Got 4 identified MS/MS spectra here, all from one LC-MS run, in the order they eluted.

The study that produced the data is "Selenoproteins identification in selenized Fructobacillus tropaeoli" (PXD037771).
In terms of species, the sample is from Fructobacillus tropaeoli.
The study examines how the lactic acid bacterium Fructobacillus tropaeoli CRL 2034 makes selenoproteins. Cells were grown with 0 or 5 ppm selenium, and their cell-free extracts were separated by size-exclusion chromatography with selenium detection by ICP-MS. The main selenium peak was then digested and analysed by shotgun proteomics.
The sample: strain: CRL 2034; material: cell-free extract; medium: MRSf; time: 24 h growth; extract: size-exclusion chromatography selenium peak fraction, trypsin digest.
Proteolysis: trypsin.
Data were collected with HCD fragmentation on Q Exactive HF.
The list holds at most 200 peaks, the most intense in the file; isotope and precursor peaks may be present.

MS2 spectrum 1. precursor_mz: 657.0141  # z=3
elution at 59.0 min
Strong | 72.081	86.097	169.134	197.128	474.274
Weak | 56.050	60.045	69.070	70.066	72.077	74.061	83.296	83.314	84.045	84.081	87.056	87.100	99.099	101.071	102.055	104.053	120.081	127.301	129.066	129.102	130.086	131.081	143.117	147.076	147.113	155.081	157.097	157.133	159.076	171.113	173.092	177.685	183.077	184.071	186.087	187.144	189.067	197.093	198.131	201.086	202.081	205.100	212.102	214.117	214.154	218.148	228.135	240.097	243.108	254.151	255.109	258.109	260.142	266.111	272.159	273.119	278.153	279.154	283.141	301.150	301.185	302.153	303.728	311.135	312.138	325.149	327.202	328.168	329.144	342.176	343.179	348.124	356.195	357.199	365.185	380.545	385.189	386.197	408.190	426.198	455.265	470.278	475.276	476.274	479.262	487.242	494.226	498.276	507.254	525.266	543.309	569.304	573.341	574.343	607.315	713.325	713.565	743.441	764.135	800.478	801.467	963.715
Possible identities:
1) EAGAPVMGIANSAGGIVPVMK 99%
Assigned peaks: imm S = 60.045; imm P = 70.066; imm V = 72.081; y1++ = 74.061; imm E-H2O = 84.045; imm K-NH3 = 84.081; imm L/I = 86.097; imm N = 87.056; imm L/I M+1 = 87.100; int AG-CO = 101.071; a1 = 102.055; imm M = 104.053; int AG = 129.066; y1-H2O = 129.102; y1-NH3 = 130.086; int SA-CO = 131.081; int GI-CO = 143.117; y1 = 147.113; int SA = 159.076; int PV-CO = 169.134; int GI = 171.113; a2 = 173.092; b2-H2O = 183.077; int NS-H2O = 184.071; int AN = 186.087; int MG = 189.067; int PV = 197.128; int PV M+1 = 198.131; b2 = 201.086; int NS = 202.081; int GGI = 228.135; b3-H2O = 240.097; int ANS-H2O = 255.109; b3 = 258.109; y2-H2O = 260.142; int ANS = 273.119; y2 = 278.153; y2 M+1 = 279.154; a4 = 301.150; int MGI = 302.153; b4-H2O = 311.135; b4-H2O M+1 = 312.138; int GGIV = 327.202; int PVM = 328.168; b4 = 329.144; int GIAN = 356.195; int PVMG = 385.189; b5-H2O = 408.190; b5 = 426.198; y4 = 474.274; y4 M+1 = 475.276; int PVMGI = 498.276; b6-H2O = 507.254; b6 = 525.266; y5 = 573.341; y5 M+1 = 574.343; b8 = 713.325; y7 = 743.441; y8 = 800.478
Likely also present: VNQIGTLSETMDAIEM(ox)AK (3+), giving b2 = 214.117; y2 = 218.148; b3 = 342.176; y3 = 365.185; y4 = 494.226; y5 = 607.315

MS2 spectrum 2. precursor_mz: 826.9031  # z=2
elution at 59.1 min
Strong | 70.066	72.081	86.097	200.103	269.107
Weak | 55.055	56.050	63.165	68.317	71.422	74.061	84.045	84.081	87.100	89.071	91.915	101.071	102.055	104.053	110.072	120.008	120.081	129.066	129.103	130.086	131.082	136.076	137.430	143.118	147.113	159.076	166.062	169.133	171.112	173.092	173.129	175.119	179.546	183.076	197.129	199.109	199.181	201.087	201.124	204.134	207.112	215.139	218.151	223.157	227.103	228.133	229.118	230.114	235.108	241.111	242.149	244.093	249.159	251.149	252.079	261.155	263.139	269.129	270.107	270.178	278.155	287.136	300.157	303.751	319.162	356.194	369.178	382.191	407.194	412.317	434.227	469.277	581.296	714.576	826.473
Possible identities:
1) MHLTFEEAIFGTEK 90%
Assigned peaks: imm T = 74.061; imm E-H2O = 84.045; imm K-NH3 = 84.081; imm L/I = 86.097; imm L/I M+1 = 87.100; imm E = 102.055; imm M = 104.053; imm H = 110.072; imm F = 120.081; y1-H2O = 129.103; y1-NH3 = 130.086; y1 = 147.113; a2 = 241.111; b2 = 269.107; b2 M+1 = 270.107; b3 = 382.191; y4 = 434.227; y5 = 581.296

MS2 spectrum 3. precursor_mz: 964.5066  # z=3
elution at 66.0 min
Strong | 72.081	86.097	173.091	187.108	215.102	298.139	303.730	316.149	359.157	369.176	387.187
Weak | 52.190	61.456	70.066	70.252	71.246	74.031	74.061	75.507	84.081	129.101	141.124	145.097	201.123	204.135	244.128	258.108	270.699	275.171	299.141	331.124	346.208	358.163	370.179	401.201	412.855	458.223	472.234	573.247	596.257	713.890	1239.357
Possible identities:
1) DVTAADLTGSADIEVLNPDLHIATLAAGK 90%
Assigned peaks: imm P = 70.066; imm V = 72.081; y1++ = 74.061; imm K-NH3 = 84.081; imm L/I = 86.097; y1-H2O = 129.101; int TA-CO = 145.097; int TA = 173.091; a2 = 187.108; int VT = 201.123; y2 = 204.135; b2 = 215.102; int TAA = 244.128; int AAD = 258.108; y3 = 275.171; b3-H2O = 298.139; b3-H2O M+1 = 299.141; b3 = 316.149; int GSAD = 331.124; y4 = 346.208; int DIE = 358.163; int TAAD = 359.157; b4-H2O = 369.176; b4-H2O M+1 = 370.179; b4 = 387.187; int ADLT = 401.201; b5 = 458.223; b6 = 573.247

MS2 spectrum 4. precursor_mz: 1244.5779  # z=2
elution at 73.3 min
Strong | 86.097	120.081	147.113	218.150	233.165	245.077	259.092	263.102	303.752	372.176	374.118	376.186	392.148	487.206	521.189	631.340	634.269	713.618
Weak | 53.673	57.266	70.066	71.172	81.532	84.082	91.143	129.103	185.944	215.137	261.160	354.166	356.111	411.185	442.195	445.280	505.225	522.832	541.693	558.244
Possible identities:
1) LFDEELADLDTSFTEMGEQVAK 90%
Assigned peaks: imm K-NH3 = 84.082; imm L/I = 86.097; imm F = 120.081; y1-H2O = 129.103; y1 = 147.113; y2 = 218.150; a2 = 233.165; b2 = 261.160; int EEL-H2O = 354.166; int DEE-H2O = 356.111; int EEL = 372.176; int DEE = 374.118; b3 = 376.186; y4 = 445.280; int DEEL = 487.206; b4 = 505.225; int FDEE = 521.189; y6 = 631.340; b5 = 634.269